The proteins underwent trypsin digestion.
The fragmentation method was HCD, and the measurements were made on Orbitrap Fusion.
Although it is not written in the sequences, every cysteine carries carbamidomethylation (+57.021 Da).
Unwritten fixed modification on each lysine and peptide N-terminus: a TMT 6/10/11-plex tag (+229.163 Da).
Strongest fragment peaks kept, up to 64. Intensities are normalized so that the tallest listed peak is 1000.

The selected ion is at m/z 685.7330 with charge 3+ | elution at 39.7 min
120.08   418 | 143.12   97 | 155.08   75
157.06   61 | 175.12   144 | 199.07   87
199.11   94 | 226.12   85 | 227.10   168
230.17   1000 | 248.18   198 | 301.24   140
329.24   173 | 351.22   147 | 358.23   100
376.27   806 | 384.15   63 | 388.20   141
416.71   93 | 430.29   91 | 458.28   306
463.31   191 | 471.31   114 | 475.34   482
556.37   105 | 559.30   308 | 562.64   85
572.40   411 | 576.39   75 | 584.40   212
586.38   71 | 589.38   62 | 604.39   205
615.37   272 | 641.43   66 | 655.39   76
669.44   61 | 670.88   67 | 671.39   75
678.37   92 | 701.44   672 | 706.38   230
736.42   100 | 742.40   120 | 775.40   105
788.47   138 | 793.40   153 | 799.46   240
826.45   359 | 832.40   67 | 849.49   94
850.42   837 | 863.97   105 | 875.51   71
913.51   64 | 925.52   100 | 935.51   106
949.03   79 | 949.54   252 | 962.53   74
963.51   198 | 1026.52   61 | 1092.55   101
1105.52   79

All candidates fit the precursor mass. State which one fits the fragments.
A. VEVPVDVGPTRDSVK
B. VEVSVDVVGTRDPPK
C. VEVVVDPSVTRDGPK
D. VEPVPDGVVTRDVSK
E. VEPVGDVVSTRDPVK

Result: E, VEPVGDVVSTRDPVK.

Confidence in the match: confident, 98%
Ion assignments:
230.17	intact tag
301.24	a1
329.24	b1
376.27	y1
430.29	a2
458.28	b2
475.34	y2
572.40	y3
615.37	y9²⁺
742.40	b12²⁺
799.46	y13²⁺
826.45	b6
863.97	y14²⁺
925.52	b7